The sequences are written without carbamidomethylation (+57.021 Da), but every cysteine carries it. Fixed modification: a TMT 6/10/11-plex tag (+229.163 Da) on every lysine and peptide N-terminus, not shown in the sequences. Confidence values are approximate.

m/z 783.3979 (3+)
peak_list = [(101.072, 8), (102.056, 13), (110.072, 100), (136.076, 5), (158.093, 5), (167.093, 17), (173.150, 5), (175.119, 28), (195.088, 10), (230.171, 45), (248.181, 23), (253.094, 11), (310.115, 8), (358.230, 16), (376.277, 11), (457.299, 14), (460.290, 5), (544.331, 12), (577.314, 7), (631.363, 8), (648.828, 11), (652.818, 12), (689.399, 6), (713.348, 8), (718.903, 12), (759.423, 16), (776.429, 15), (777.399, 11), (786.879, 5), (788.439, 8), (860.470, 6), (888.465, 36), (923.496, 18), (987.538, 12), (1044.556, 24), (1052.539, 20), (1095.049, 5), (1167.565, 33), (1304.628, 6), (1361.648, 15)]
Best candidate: QVSSQEVGHDEFSTQTLAR
Estimated confidence: 99%
Mass error: +4.8 ppm; Protein: Spectrin beta chain (SPTBN2, A0A669F186); Residues: 800-818
Marked peaks: Q immonium = 101.072 | E immonium = 102.056 | H immonium = 110.072 | y1-NH3 = 158.093 | internal GH-CO = 167.093 | y1 = 175.119 | internal GH = 195.088 | cleaved tag = 230.171 | internal HD = 253.094 | internal GHD = 310.115 | b1 = 358.230 | b2 = 457.299 | y4 = 460.290 | b3 = 544.331 | b4 = 631.363 | b10++ = 648.828 | y11++ = 652.818 | y6 = 689.399 | b11++ = 713.348 | b5 = 759.423 | y7 = 776.429 | p-H2O+++ = 777.399 | b12++ = 786.879 | a6 = 860.470 | b6 = 888.465 | y8 = 923.496 | b7 = 987.538 | b8 = 1044.556 | y9 = 1052.539 | y10 = 1167.565 | y11 = 1304.628 | y12 = 1361.648

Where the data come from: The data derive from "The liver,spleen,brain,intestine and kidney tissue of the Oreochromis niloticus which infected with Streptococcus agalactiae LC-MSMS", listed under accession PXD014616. Sample source (organism): Oreochromis niloticus niloticus. The sample: fraction: 5. The enzyme used for digestion was trypsin. Fragment spectra were generated by HCD and measured on Q Exactive.